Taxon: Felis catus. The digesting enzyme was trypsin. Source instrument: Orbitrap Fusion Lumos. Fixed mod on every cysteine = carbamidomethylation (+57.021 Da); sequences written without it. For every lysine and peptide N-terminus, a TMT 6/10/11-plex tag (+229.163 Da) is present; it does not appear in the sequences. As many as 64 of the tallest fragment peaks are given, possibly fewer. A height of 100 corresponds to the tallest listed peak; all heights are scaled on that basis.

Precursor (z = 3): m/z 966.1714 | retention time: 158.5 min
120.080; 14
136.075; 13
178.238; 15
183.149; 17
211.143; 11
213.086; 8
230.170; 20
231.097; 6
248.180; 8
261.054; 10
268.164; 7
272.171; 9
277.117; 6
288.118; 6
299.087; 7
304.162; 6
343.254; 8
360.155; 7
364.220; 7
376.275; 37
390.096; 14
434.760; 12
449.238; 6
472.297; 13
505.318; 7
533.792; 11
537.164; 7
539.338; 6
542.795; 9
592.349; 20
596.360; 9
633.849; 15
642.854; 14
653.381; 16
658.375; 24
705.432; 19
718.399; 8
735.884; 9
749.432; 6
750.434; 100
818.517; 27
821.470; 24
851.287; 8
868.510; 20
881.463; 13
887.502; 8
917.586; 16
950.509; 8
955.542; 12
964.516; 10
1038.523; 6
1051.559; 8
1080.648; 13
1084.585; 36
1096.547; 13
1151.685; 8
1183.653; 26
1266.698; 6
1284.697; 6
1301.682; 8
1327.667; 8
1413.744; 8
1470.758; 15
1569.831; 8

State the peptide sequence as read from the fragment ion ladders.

Precursor at m/z 966.1714 and 3+, hence neutral mass 2895.492 Da.

The y ions, taken from the C-terminus, build up from water plus a proton (19.018):
y1 376.275: +357.257 = K(+229.16)
y2 539.338: +163.063 = Y
y3 596.360: +57.022 = G
y4 653.381: +57.021 = G
y5 750.434: +97.053 = P
y6 821.470: +71.036 = A
y7 950.509: +129.039 = E
y8 1051.559: +101.050 = T
y10 1327.667: +276.108 = perhaps E + F (order unknown)
From the last y ion to the intact peptide (MH+): 1568.83 = residues not identified by this step

For the b series, read from the N-terminus and start from a proton (1.007):
b1 343.254: +342.247 = L/I with the terminal +229.16
b2 472.297: +129.043 = E
b3 658.375: +186.078 = W
b5 868.510: +210.135 = perhaps L/I + P (order unknown)
b6 955.542: +87.032 = S
b7 1084.585: +129.043 = E
b8 1183.653: +99.068 = V
b9 1284.697: +101.044 = T
b10 1413.744: +129.047 = E
b11 1470.758: +57.014 = G
b12 1569.831: +99.073 = V

Result: LEW(210.135 Da)SEVTEGV(276.108 Da)TEAPGGYK, incomplete where a mass is shown. Each L may be isoleucine.

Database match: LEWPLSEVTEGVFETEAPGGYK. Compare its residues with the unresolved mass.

210.135 = PL (calculated 210.137)
276.108 = FE (calculated 276.111)
Whole peptide: calculated 2895.495 Da, measured 2895.492.

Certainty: secure, 99%
Ion assignments: 750.434 = y5; 376.275 = y1; 1084.585 = b7; 1183.653 = b8; 658.375 = b3; 821.470 = y6; 230.170 = whole tag; 868.510 = b5; 183.149 = internal-PL-CO; 653.381 = y4; 1470.758 = b11; 120.080 = F immonium; 136.075 = Y immonium; 472.297 = b2; 955.542 = b6; 211.143 = internal-PL; 596.360 = y3; 1569.831 = b12; 1327.667 = y10; 950.509 = y7; 1051.559 = y8; 1413.744 = b10; 213.086 = internal-TE-H2O; 343.254 = b1; 1284.697 = b9; 231.097 = internal-TE; 277.117 = internal-FE; 1266.698 = b9-H2O; 539.338 = y2; 288.118 = internal-TEG